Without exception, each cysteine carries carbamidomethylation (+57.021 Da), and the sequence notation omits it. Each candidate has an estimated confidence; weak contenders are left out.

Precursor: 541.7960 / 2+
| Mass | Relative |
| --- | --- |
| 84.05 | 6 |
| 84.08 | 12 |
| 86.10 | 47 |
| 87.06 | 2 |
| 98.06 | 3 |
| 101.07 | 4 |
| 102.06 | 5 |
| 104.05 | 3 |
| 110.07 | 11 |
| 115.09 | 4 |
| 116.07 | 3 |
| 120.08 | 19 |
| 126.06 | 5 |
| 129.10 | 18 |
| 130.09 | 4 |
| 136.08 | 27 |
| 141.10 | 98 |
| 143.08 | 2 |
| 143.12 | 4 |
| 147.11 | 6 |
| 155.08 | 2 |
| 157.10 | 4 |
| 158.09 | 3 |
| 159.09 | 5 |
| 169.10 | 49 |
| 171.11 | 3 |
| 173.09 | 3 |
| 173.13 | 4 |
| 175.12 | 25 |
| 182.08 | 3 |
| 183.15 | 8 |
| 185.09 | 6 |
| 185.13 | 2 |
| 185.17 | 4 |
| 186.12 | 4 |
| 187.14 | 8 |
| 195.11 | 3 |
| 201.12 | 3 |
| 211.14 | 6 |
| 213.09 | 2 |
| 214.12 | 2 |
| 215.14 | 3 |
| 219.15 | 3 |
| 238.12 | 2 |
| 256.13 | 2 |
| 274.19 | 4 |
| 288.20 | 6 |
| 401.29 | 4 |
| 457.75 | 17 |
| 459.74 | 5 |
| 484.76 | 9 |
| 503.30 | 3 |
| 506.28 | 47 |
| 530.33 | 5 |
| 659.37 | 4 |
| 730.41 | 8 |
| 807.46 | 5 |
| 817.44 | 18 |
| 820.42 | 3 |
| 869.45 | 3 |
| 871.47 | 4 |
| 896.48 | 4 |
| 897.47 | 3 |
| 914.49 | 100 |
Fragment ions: 175.12 is y1; 288.20 is y2; 401.29 is y3; 530.33 is y4; 659.37 is y5; 730.41 is y6; 817.44 is y7; 914.49 is y8; 457.75 is y8++; 506.28 is y9++; 169.10 is b2; 158.09 is y1-NH3; 896.48 is y8-H2O; 897.47 is y8-NH3; 141.10 is a2; 157.10 is PS-CO internal; 185.09 is PS internal; 195.11 is PP internal; 238.12 is PSA-H2O internal; 256.13 is PSA internal; 84.05 is imm. E-H2O; 86.10 is imm. L/I; 102.06 is imm. E
First choice: APPSAEELLR (confidence 0.99)
Modified residues: none
Theoretical neutral mass: 1081.5768 Da
Mass error: +0.6 ppm
Cleavages seen: 9 of 9

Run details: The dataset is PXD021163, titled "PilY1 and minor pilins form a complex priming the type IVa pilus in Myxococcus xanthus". This sample is of Myxococcus xanthus DK 1622 origin. The sample: strain: DK1622 derivative. The peptides come from proteins digested with trypsin. MS instrument: Q Exactive.